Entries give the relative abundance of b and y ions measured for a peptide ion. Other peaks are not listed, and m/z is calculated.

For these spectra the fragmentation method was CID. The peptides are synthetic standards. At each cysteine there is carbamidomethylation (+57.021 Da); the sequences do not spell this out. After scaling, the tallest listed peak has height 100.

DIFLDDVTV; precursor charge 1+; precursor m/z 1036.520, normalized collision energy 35
376.187 2 b3
489.271 3 b4
604.298 5 b5
661.340 3 y6
719.325 10 b6
808.409 8 y7
818.393 100 b7
919.441 60 b8
921.493 1 y8

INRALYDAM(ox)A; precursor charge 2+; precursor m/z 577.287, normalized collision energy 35
228.134 3 b2
237.090 21 y2
284.682 1 b5^2+
308.127 15 y3
384.235 8 b3
423.154 21 y4
423.727 4 b7^2+
455.272 9 b4
459.246 9 b8^2+
520.745 5 y9^2+
532.763 94 b9^2+
568.357 100 b5
586.218 18 y5
699.302 6 y6
731.420 60 b6
770.339 6 y7
846.447 30 b7
917.484 45 b8
926.440 5 y8

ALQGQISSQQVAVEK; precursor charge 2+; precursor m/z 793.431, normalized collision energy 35
276.155 9 y2
313.187 4 b3
370.208 4 b4
375.224 12 y3
446.261 24 y4
498.267 9 b5
545.329 10 y5
611.351 28 b6
637.341 1 y12^2+
673.388 11 y6
698.383 7 b7
701.370 31 y13^2+
757.912 2 y14^2+
785.415 2 b8
801.446 4 y7
888.479 25 y8
913.474 6 b9
975.511 100 y9
1041.532 7 b10
1088.595 35 y10
1140.601 20 b11
1211.638 14 b12
1216.653 6 y11
1273.675 20 y12
1310.706 20 b13
1439.749 6 b14